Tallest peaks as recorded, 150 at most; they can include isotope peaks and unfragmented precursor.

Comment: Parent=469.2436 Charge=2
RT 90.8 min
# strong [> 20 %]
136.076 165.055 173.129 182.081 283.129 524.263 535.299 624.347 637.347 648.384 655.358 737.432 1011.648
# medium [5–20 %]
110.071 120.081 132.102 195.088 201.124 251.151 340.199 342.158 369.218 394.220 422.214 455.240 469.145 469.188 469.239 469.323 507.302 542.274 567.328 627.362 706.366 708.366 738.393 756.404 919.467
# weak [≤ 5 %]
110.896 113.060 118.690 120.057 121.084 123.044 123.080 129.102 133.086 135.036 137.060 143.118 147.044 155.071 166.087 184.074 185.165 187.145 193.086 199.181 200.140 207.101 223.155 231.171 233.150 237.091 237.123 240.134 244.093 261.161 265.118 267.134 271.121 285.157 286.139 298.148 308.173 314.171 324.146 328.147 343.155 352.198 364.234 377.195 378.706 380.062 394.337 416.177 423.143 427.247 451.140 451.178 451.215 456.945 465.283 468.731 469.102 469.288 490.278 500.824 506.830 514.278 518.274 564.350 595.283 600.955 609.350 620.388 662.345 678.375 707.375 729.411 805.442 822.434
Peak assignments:
110.071: immonium H
120.081: immonium F
121.084: immonium F isotope
136.076: immonium Y
182.081: y1
195.088: b2
265.118: y2-H2O
283.129: y2
324.146: b3-H2O
342.158: b3
378.706: b7^2
427.247: a4
455.240: b4
514.278: a5
524.263: b5-H2O
542.274: b5
627.362: a6
637.347: b6-H2O
655.358: b6
738.393: b7-H2O
756.404: b7
Sequence: HGFLSLTY
Confidence: 99%
Modified residues: none
Monoisotopic mass: 936.4705 Da
Error: +2.3 ppm
Intensity explained: 30%
Bonds covered: 6 of 7
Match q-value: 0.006
Protein: Intermembrane lipid transfer protein VPS13B (VPS13B, Q7Z7G8)
Position in protein: 1446-1453
Organism: Homo sapiens

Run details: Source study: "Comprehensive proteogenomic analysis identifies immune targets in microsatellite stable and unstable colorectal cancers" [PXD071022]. The sample comes from Homo sapiens. Conditions of this sample: material: primary tumor tissue (colon); clinical group: colorectal adenocarcinoma; extract: HLA class I peptides (W6/32 immunoprecipitation). Which protease was used? None; the peptides were measured undigested. Note that the instrument was Orbitrap Ascend.